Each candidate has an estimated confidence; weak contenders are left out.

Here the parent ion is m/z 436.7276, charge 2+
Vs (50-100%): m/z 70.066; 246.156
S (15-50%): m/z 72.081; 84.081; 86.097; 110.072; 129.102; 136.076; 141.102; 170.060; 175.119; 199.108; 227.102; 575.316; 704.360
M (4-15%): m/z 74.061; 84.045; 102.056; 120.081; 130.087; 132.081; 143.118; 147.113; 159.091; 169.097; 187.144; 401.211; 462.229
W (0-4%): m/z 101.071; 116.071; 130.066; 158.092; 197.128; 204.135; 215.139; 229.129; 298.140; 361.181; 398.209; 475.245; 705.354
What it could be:
- APEITDAR (confident, 99%)
Elemental formula: C36H61N11O14
Monoisotopic mass: 871.4399 Da
Mass error: +0.8 ppm
Intensity explained: 64%
Bond coverage: 7 of 7
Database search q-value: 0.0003
Source protein: Probable inactive receptor kinase At3g02880 (At3g02880, Q9M8T0)
Protein's organism: Arabidopsis thaliana
Order not shown by the fragments: none
Identified fragments:
- 175.119: y1
- 246.156: y2
- 361.181: y3
- 462.229: y4
- 575.316: y5
- 704.360: y6
- 401.211: y7++
- 169.097: b2
- 298.140: b3
- 158.092: y1-NH3
- 229.129: y2-NH3
- 141.102: a2
- 187.144: IT-CO internal
- 197.128: IT-H2O internal
- 199.108: PE-CO internal
- 215.139: IT internal
- 227.102: PE internal
- 70.066: imm P
- 74.061: imm T
- 84.045: imm E-H2O
- 86.097: imm L/I
- 102.056: imm E

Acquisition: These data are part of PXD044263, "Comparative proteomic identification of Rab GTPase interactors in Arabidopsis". The sample was obtained from Arabidopsis thaliana. Sample conditions: strain: Col-0; material: roots; treatment: naphthyl acetic acid; dose: 5 µM; time: 3 days after treatment (17 days growth); medium: 0.3x Murashige and Skoog, 1% sucrose, liquid; extract: anti-GFP co-immunoprecipitation of crosslinked microsomes. The enzyme used for digestion was trypsin. Data acquired on Q Exactive.